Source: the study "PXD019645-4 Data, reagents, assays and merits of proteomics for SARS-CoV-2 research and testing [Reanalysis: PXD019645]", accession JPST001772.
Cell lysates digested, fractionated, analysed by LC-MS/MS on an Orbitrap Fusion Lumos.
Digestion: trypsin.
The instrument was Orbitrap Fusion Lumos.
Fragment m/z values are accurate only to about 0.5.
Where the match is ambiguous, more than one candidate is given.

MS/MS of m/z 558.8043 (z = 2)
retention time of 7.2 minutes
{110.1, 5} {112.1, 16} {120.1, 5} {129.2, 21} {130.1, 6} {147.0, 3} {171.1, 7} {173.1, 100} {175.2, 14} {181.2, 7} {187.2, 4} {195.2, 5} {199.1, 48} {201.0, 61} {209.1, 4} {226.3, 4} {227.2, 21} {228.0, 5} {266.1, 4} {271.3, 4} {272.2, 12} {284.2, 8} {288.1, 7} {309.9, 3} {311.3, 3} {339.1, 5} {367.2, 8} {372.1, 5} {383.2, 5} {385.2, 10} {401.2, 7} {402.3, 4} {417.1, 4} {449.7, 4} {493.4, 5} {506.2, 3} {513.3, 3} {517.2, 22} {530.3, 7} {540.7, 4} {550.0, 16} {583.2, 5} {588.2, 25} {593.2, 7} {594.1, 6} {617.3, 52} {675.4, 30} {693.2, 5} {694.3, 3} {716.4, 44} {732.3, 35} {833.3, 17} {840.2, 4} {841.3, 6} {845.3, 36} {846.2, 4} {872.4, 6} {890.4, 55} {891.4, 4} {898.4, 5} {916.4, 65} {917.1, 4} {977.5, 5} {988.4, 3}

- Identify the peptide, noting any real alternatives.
  SIAEVSQNLR, 99%

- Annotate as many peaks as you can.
  173.1 → a2
175.2 → y1
201.0 → b2
272.2 → b3
288.1 → y2
383.2 → b4-H2O
385.2 → y3-NH3
401.2 → b4
402.3 → y3
513.3 → y4-NH3
530.3 → y4
550.0 → p-H2O²⁺
617.3 → y5
716.4 → y6
845.3 → y7
846.2 → y7 M+1
898.4 → y8-H2O
916.4 → y8